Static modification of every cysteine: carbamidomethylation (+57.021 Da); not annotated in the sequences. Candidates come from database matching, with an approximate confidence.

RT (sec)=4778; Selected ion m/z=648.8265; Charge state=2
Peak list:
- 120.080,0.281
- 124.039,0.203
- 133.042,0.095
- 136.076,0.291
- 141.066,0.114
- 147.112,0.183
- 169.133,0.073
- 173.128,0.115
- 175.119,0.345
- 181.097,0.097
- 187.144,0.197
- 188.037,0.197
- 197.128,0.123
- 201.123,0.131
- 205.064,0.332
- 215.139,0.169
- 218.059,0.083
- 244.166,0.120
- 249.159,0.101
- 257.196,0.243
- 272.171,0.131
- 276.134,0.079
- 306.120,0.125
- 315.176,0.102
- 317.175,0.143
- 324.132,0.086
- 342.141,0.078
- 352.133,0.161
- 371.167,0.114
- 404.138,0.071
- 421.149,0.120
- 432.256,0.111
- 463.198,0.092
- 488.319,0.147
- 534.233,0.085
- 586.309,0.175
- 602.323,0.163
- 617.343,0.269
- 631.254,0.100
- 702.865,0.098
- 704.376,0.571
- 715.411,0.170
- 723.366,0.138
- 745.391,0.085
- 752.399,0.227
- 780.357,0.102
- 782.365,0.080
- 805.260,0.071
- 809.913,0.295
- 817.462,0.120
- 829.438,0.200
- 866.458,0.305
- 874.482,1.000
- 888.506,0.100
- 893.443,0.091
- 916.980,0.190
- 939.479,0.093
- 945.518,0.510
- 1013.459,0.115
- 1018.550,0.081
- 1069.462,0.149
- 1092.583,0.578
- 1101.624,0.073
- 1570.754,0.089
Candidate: GM[Oxidation]FAGLSPTMLR
Probability: 99%
Modifications: oxidation on M2; Theoretical neutral mass: 1295.6366 Da; Precursor mass error: +1.4 ppm; Cleavages seen: 7 of 11; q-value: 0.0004; Protein: Mitochondrial carrier protein (g.18897, A0A1B6FGU0); Residues: 33-44
Explained peaks:
  120.080 imm. F
  141.066 b2-64
  175.119 y1
  205.064 b2
  276.134 internal FAG
  352.133 b3
  617.343 y5
  704.376 y6
  817.462 y7
  874.482 y8
  945.518 y9
  1092.583 y10

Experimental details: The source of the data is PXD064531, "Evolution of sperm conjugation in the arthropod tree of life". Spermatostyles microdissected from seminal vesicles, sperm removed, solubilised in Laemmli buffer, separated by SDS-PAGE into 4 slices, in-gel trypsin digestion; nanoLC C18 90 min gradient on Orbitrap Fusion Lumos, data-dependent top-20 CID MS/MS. Sample details: organism: Cuerna striata; material: spermatostyles (pooled from several males); extract: SDS-PAGE gel slice, in-gel tryptic digest; fraction: gel slice 4. Proteolytic enzyme: trypsin. Measured on Orbitrap Fusion Lumos.